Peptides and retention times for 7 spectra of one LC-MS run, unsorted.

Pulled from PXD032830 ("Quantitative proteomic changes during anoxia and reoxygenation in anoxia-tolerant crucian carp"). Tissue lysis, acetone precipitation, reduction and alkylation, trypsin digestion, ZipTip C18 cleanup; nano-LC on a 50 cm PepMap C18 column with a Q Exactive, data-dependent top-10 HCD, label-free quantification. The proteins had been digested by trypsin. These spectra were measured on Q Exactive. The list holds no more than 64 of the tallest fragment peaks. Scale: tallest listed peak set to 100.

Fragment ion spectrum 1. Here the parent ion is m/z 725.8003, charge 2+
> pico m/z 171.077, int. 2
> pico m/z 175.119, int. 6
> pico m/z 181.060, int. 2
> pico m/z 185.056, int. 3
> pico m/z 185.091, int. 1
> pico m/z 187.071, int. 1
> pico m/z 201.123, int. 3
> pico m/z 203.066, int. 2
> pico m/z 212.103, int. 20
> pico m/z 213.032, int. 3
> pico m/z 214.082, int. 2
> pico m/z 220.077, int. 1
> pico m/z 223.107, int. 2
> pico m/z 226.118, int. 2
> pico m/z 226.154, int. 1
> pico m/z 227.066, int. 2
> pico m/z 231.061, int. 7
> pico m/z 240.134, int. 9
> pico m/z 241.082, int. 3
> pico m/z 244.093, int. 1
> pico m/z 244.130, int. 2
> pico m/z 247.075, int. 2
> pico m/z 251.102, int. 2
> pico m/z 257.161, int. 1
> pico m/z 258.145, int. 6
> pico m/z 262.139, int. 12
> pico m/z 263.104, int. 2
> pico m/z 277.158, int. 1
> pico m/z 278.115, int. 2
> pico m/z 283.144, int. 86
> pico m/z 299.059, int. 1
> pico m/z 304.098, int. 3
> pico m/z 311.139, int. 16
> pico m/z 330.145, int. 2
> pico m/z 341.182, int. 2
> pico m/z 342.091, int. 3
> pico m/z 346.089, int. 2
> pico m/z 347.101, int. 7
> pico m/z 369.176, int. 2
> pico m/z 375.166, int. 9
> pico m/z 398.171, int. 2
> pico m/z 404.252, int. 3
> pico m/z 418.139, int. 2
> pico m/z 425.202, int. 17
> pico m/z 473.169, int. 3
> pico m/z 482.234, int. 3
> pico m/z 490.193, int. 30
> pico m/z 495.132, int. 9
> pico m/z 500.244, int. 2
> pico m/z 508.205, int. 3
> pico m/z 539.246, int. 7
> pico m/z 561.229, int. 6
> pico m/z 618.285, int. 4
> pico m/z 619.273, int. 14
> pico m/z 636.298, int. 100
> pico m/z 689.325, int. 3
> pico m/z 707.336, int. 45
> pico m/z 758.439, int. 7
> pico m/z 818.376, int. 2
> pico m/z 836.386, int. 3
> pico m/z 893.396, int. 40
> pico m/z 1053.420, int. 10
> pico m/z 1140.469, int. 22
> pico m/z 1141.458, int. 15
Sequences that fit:
* FYSC[+57.0215]GEAPNYDK 99%
Fragment ions: 636.298 y5, 283.144 a2, 707.336 y6, 893.396 y8, 490.193 PNYD internal, 1140.469 y10, 212.103 PN internal, 425.202 y3, 311.139 b2, 619.273 y5-NH3, 262.139 y2, 1053.420 y9, 375.166 PNY internal, 539.246 y4, 347.101 C[+57.0215]GE internal, 618.285 y5-H2O, 836.386 y7, 689.325 y6-H2O, 418.139 C[+57.0215]GEA internal, 818.376 y7-H2O, 278.115 NY internal, 251.102 YS internal, 398.171 b3, 244.130 y2-H2O, 223.107 YS-CO internal, 187.071 GE internal
Retention time: 32.2 min

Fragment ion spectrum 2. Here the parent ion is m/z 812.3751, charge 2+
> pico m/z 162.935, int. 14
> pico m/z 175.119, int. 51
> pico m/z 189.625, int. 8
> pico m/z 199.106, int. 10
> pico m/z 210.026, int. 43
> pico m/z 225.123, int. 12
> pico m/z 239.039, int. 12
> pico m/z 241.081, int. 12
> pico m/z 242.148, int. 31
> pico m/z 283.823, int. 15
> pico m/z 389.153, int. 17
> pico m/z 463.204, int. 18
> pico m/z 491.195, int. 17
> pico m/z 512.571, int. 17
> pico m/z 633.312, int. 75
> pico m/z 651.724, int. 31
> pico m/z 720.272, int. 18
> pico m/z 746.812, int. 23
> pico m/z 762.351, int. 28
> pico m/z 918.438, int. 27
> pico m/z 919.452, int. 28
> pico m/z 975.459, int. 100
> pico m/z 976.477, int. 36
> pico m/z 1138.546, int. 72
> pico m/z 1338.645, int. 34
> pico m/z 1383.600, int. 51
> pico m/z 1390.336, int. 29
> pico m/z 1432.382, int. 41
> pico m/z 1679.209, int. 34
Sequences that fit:
* IQEDYGGVEGLC[+57.0215]QR 99%
Fragment ions: 975.459 y9, 633.312 y5, 1138.546 y10, 175.119 y1, 242.148 b2, 762.351 y6, 918.438 y8, 746.812 y13-H2O²⁺, 463.204 y3, 225.123 b2-NH3
Retention time: 53.8 min

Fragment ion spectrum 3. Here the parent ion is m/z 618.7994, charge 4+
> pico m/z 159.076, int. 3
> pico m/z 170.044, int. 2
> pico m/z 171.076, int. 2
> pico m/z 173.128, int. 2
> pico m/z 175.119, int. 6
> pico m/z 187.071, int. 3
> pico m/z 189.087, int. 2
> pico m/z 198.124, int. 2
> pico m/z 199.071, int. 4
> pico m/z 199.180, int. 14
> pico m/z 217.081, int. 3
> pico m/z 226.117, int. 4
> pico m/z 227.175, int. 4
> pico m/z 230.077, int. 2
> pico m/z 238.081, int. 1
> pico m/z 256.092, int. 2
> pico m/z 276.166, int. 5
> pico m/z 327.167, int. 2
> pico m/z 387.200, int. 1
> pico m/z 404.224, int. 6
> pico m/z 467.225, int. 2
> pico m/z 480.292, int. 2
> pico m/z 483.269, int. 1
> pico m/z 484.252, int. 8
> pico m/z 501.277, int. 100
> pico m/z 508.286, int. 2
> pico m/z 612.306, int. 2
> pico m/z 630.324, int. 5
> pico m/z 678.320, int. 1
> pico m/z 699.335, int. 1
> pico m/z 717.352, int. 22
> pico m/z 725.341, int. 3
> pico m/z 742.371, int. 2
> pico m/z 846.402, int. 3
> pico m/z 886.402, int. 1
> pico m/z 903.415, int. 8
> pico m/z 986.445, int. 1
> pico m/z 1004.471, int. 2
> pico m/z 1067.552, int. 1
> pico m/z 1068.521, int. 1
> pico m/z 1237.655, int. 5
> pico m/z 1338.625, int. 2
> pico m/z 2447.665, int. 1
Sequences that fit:
* IISGHGC[+57.0215]KVDNSSLTGESEPQTR 95%
Fragment ions: 501.277 y4, 717.352 y6, 199.180 a2, 484.252 y4-NH3, 903.415 y8, 175.119 y1, 404.224 y3, 630.324 y5, 276.166 y2, 226.117 PQ internal, 227.175 b2, 199.071 ES-H2O internal, 187.071 GE internal, 725.341 b7, 217.081 ES internal, 159.076 TG internal, 189.087 ES-CO internal, 612.306 y5-H2O, 1004.471 y9, 480.292 a5, 508.286 b5, 327.167 PQT internal, 230.077 DN internal, 198.124 PQ-CO internal, 483.269 y4-H2O, 387.200 y3-NH3, 699.335 y6-H2O, 678.320 b13²⁺
Retention time: 19.8 min

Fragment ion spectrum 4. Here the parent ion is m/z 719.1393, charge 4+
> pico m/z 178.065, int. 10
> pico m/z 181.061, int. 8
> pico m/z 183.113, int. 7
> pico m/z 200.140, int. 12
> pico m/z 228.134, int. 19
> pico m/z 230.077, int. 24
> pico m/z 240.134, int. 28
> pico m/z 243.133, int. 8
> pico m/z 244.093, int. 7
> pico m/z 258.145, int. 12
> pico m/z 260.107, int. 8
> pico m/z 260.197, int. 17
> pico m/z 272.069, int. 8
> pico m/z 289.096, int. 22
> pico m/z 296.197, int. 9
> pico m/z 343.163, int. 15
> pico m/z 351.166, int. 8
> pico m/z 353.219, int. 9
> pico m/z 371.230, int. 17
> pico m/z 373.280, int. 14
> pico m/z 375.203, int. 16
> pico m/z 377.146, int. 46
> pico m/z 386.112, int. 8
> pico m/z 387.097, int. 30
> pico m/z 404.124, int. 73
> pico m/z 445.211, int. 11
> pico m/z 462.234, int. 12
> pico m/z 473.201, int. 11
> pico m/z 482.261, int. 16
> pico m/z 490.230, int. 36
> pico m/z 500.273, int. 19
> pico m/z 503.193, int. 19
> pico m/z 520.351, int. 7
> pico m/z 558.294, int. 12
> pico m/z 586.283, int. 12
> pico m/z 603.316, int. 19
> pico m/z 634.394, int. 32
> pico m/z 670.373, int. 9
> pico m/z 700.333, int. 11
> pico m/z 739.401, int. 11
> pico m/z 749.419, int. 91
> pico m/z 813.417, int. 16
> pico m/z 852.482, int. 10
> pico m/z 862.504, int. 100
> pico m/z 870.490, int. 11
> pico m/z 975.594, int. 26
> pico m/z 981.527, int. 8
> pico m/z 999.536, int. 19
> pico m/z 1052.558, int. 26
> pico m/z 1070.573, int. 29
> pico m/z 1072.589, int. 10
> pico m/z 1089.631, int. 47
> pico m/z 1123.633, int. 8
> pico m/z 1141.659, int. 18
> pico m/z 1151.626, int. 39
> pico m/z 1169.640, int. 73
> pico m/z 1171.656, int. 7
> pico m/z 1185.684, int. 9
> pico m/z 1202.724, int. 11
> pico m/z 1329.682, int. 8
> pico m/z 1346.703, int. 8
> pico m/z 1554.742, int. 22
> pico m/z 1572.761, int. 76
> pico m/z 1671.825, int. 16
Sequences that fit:
* EKIEKELEAVC[+57.0215]QDVLNLLDNFLIK 99%
Fragment ions: 862.504 y7, 749.419 y6, 1572.761 b13, 404.124 C[+57.0215]QD internal, 1169.640 b10, 1089.631 y9, 377.146 DNF internal, 1151.626 b10-H2O, 490.230 LDNF internal, 634.394 y5, 1070.573 b9, 240.134 b2-H2O, 975.594 y8, 1052.558 b9-H2O, 230.077 DN internal, 1554.742 b13-H2O, 289.096 C[+57.0215]Q internal, 228.134 LN internal, 999.536 b8, 500.273 b4, 503.193 VC[+57.0215]QD internal, 371.230 b3, 260.197 y2, 375.203 NFL internal, 482.261 b4-H2O, 1671.825 b14, 343.163 QDV internal, 373.280 y3, 258.145 b2, 200.140 LN-CO internal, 870.490 b7, 739.401 b6-H2O, 1202.724 y10, 852.482 b7-H2O, 1185.684 y10-NH3, 353.219 b3-H2O, 981.527 b8-H2O, 260.107 VC[+57.0215] internal, 243.133 IE internal, 1329.682 b11, 520.351 y4, 244.093 QD internal
Retention time: 167.9 min

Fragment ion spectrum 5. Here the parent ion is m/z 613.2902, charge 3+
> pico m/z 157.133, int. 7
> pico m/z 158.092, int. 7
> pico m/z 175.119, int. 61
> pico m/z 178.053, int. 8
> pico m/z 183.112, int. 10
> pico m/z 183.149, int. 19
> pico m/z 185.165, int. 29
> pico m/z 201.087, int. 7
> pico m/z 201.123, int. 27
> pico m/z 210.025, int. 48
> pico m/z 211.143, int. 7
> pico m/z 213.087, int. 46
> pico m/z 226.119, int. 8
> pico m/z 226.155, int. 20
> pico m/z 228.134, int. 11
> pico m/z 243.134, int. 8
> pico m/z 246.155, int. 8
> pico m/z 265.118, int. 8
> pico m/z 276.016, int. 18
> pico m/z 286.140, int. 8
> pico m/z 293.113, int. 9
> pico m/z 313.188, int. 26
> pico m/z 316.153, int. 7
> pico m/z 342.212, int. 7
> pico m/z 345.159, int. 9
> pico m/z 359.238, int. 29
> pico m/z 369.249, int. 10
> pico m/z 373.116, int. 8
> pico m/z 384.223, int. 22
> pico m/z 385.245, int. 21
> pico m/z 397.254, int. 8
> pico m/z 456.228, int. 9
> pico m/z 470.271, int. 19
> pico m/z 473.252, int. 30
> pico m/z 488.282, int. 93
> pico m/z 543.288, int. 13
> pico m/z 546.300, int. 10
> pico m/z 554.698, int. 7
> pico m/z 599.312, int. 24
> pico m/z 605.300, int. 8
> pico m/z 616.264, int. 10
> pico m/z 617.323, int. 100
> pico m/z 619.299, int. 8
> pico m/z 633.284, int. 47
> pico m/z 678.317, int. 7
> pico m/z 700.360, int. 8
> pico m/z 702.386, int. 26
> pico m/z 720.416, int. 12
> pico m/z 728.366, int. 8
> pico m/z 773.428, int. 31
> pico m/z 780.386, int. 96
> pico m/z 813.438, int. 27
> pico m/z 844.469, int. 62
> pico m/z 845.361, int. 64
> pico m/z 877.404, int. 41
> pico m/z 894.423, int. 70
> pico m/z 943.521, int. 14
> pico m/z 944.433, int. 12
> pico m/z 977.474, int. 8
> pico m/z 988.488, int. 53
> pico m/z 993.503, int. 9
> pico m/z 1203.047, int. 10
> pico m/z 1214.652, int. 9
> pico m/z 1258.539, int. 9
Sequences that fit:
* KMNVC[+57.0215]PDVNYEELAR 99%
Fragment ions: 617.323 y5, 780.386 y6, 488.282 y4, 894.423 y7, 845.361 b7, 175.119 y1, 633.284 b5, 213.087 PD internal, 877.404 y7-NH3, 473.252 b4, 359.238 y3, 599.312 y5-H2O, 470.271 y4-H2O, 944.433 b8, 616.264 b5-NH3, 993.503 y8, 456.228 b4-NH3, 345.159 MNV internal, 293.113 YE internal, 265.118 YE-CO internal, 373.116 C[+57.0215]PD internal, 246.155 y2, 243.134 EL internal, 342.212 y3-NH3, 158.092 y1-NH3
Retention time: 59.5 min

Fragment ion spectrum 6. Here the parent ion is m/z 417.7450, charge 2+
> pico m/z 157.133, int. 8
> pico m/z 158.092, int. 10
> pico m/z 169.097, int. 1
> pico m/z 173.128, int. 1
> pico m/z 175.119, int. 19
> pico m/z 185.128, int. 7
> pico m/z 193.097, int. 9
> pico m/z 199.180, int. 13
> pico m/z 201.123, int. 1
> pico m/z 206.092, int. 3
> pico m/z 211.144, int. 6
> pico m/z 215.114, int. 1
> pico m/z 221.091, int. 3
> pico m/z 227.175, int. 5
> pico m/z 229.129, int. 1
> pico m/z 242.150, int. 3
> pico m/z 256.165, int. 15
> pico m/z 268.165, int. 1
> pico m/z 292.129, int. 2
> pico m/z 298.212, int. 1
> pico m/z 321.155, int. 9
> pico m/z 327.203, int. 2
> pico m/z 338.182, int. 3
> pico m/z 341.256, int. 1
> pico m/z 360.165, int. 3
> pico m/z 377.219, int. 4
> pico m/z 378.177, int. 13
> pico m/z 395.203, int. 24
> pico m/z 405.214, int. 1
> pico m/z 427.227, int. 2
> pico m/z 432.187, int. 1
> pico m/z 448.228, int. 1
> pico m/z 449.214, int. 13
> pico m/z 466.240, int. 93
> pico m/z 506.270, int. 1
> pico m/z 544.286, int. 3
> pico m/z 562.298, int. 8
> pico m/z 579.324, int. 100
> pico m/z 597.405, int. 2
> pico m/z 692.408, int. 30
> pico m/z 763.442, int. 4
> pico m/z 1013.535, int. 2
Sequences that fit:
* AAILAGYR 99%
Fragment ions: 579.324 y5, 466.240 y4, 692.408 y6, 395.203 y3, 175.119 y1, 256.165 b3, 378.177 y3-NH3, 199.180 IL-CO internal, 449.214 y4-NH3, 158.092 y1-NH3, 193.097 GY-CO internal, 321.155 y2-NH3, 157.133 AI-CO internal, 562.298 y5-NH3, 185.128 AI internal, 227.175 IL internal, 763.442 y7, 221.091 GY internal, 242.150 LAG internal, 338.182 y2, 292.129 AGY internal, 448.228 y4-H2O, 298.212 AIL internal, 405.214 LAGY internal
Retention time: 35.3 min

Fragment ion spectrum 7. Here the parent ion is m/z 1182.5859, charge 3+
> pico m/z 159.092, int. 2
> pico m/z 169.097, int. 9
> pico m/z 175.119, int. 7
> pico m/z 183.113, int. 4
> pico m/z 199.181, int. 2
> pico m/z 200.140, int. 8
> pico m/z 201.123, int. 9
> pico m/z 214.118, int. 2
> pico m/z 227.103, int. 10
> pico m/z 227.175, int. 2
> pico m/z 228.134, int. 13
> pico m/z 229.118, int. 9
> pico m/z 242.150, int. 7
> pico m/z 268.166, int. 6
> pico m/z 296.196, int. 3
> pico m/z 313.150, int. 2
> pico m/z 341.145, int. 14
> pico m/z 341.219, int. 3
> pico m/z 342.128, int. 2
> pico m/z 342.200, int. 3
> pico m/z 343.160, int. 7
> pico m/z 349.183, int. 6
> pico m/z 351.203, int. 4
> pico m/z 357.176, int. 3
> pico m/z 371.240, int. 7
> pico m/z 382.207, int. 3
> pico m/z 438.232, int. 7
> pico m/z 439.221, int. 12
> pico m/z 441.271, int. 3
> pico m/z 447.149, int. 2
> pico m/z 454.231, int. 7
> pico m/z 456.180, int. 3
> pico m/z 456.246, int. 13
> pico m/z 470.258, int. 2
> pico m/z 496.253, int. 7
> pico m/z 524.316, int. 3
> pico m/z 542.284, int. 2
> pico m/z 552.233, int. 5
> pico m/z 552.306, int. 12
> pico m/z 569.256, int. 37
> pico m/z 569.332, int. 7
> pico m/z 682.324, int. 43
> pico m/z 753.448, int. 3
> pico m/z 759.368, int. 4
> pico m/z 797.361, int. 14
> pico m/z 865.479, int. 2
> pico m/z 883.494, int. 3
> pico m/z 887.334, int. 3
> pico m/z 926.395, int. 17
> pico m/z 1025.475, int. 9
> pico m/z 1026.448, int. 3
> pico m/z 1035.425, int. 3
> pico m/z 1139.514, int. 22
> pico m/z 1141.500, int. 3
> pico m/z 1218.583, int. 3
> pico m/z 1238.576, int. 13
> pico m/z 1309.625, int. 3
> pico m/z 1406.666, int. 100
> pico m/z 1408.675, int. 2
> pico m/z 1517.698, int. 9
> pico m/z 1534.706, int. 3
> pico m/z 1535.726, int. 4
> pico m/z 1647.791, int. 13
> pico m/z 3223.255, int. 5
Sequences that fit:
* QVIDLLAEGYDPENLDIIQPAVNVEDWFSSR 99%
Fragment ions: 1406.666 y12, 682.324 y5, 569.256 PENLD internal, 1139.514 y9, 926.395 y7, 797.361 y6, 341.145 PEN internal, 456.246 b4, 228.134 b2, 1238.576 y10, 1647.791 y14, 439.221 b4-NH3, 552.306 b5-NH3, 227.103 PE internal, 169.097 PA internal, 1025.475 y8, 1517.698 y13-NH3, 201.123 ID-CO internal, 229.118 ID internal, 200.140 a2, 242.150 IQ internal, 454.231 PENL internal, 343.160 NLD internal, 438.232 b4-H2O, 496.253 y4, 569.332 b5, 175.119 y1, 349.183 y3, 268.166 PAV internal, 759.368 y13-NH3²⁺, 1309.625 y11, 342.200 IDL internal, 341.219 b3, 1534.706 y13, 441.271 VIDL internal, 357.176 ENL internal, 382.207 PAVN internal, 753.448 b7, 865.479 b8-NH3, 159.092 immonium W, 227.175 LL internal, 199.181 LL-CO internal, 342.128 DPE internal, 470.258 DIIQ internal, 214.118 VN internal
Retention time: 165.8 min